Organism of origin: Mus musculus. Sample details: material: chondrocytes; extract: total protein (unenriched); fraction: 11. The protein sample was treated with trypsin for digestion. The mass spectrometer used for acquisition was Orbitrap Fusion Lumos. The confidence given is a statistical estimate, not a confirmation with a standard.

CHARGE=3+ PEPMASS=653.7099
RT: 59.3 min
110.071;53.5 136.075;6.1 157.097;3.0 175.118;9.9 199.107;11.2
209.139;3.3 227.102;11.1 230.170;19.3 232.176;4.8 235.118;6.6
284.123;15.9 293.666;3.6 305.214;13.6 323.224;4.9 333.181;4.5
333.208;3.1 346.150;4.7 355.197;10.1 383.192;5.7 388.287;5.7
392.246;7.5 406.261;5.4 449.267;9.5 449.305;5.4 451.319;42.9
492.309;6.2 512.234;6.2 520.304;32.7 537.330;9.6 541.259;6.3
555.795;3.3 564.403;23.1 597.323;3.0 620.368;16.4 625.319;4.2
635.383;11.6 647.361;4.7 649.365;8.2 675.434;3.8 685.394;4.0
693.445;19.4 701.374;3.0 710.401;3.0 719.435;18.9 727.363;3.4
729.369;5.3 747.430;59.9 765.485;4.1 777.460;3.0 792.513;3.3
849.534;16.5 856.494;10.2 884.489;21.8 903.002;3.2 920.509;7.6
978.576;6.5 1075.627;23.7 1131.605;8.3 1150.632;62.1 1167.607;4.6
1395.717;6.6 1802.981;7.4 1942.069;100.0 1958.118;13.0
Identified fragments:
| m/z | ion |
|---|---|
| 451.319 | y1 +K[+304.2071] |
| 564.403 | y2 +L |
| 693.445 | y3 +E |
| 792.513 | y4 +V |
| 849.534 | y5 +G |
| 978.576 | y6 +E |
| 1075.627 | y7 +P |
| 392.246 | b1 +[+304.2071]-S |
| 449.267 | b2 +G |
| 520.304 | b3 +A |
| 747.430 | b5 +QV |
| 884.489 | b6 +H |
| 555.795 | b8^2 +PE |
| 1167.607 | b9 +G |
| 1395.717 | b11 +VE |
| 675.434 | y3-H2O |
| 492.309 | a3 |
| 719.435 | a5 |
| 856.494 | a6 |
| 157.097 | internal GV |
| 199.107 | internal PE-CO |
| 227.102 | internal PE |
| 235.118 | internal HP |
| 284.123 | internal PEG |
| 383.192 | internal PEGV |
| 512.234 | internal PEGVE |
| 625.319 | internal PEGVEL |
| 110.071 | immonium H |
| 305.214 | cleaved tag |
Possible peptides:
1) [+304.2071]-SGAQVHPEGVELK[+304.2071], probability 0.99
Chemical formula: C74[13C]14H145N19[15N]4O26
Monoisotopic mass: 1958.1082 Da
Explained intensity: 54%
Backbone bonds with an ion: 11 of 12
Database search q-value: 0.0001
Observed mass: 1958.108 Da
Order not fixed by the main ion series: Q4-V5